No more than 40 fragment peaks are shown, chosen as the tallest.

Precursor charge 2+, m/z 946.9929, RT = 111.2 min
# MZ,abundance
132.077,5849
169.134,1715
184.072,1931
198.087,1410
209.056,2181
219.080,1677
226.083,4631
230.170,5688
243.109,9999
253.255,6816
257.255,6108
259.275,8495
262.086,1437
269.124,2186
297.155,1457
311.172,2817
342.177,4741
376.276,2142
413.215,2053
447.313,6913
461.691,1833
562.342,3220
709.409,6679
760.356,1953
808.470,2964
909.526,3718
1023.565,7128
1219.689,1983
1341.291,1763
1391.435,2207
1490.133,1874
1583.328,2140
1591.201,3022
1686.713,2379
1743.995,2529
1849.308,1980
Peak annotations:
376.28	y1 +K[+229.1629]
447.31	y2 +A
562.34	y3 +D
709.41	y4 +F
808.47	y5 +V
909.53	y6 +T
1023.57	y7 +N
1219.69	y9 +PV
243.11	b2 +NQ
342.18	b3 +V
413.22	b4 +A
226.08	b2-NH3
219.08	int. AM[+15.9949]
262.09	int. M[+15.9949]N
311.17	int. NPV
230.17	tag ion
Candidates: {"NQVAM[+15.9949]NPVNTVFDAK[+229.1629]": "secure"}
Matched intensity: 53%
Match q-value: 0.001
Measured neutral mass: 1891.971 Da
Stretches of unproven order: N1-Q2, M5-N6, P7-V8

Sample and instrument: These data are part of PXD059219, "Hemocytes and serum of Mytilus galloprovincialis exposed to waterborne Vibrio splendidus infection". Sampled organism(s): Mytilus galloprovincialis. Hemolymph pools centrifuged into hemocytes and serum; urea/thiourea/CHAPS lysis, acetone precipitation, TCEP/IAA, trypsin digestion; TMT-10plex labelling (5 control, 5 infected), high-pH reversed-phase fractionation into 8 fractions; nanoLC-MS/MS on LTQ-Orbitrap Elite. Sample conditions: run type: fraction series; material: hemocytes; tmt mix: 5 control and 5 Vibrio splendidus infected pools; fraction: high pH fraction 4. Cleavage enzyme: trypsin. Spectrometer: LTQ Orbitrap Elite.